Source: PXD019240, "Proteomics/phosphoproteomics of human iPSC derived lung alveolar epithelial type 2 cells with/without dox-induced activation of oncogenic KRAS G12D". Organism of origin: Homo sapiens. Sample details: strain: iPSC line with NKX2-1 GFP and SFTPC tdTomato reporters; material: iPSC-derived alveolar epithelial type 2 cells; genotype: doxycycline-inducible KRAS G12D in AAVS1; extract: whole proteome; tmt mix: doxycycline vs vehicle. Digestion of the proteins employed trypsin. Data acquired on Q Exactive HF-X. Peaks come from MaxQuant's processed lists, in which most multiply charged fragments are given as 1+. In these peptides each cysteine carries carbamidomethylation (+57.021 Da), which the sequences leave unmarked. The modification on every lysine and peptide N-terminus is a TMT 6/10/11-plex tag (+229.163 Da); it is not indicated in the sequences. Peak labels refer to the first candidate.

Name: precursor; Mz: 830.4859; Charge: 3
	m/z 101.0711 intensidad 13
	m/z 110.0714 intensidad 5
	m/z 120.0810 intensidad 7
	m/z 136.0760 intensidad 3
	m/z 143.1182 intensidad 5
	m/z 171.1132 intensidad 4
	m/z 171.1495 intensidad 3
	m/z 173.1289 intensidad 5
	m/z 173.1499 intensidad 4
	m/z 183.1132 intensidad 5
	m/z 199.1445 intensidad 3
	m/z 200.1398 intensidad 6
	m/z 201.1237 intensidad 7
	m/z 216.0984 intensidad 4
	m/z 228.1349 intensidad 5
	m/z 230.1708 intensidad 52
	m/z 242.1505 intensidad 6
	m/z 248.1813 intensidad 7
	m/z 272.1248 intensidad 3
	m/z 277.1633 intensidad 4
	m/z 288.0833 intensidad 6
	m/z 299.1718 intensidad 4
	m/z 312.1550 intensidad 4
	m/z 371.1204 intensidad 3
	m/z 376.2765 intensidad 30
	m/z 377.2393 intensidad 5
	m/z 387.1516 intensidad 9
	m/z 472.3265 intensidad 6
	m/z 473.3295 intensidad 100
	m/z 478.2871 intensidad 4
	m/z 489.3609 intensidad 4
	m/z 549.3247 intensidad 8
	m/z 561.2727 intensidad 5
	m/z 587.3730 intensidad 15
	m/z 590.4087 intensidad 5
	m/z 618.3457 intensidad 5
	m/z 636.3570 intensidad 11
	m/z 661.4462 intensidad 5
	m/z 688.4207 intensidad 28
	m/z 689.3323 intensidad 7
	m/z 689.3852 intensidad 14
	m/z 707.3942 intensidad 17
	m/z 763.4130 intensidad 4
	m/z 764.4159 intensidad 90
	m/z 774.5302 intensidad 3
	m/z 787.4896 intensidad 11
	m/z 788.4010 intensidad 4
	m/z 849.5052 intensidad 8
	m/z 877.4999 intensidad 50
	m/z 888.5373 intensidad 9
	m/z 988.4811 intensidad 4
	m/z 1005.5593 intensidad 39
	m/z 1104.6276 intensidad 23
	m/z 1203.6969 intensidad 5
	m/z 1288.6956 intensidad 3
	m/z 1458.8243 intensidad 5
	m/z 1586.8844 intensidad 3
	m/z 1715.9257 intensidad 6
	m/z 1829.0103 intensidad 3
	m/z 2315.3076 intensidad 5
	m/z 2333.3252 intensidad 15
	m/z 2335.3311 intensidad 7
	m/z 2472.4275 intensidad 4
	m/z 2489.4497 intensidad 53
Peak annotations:
| m/z | ion |
|---|---|
| 376.2765 | y1 |
| 489.3609 | y2 |
| 590.4087 | y3 |
| 661.4462 | y4 |
| 774.5302 | y5 |
| 561.2727 | b3 |
| 689.3323 | b4 |
| 788.4010 | b5 |
| 988.4811 | b7 |
| 1458.8243 | b9 |
| 1586.8844 | b10 |
| 1715.9257 | b11 |
| 1829.0103 | b12 |
| 2489.4497 | precursor |
| 101.0711 | imm. Q |
| 230.1708 | whole tag |
Top hit: DSEQVAELKQELATLK (0.90)
Modifications: only the fixed ones
Chemical formula: C101[13C]12H192N23[15N]3O35
Matched intensity: 25%
Backbone bonds with an ion: 11 of 15
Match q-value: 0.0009
Taxon: Homo sapiens
Residues the ladder does not order: D1-E3, A6-E7, L8-K9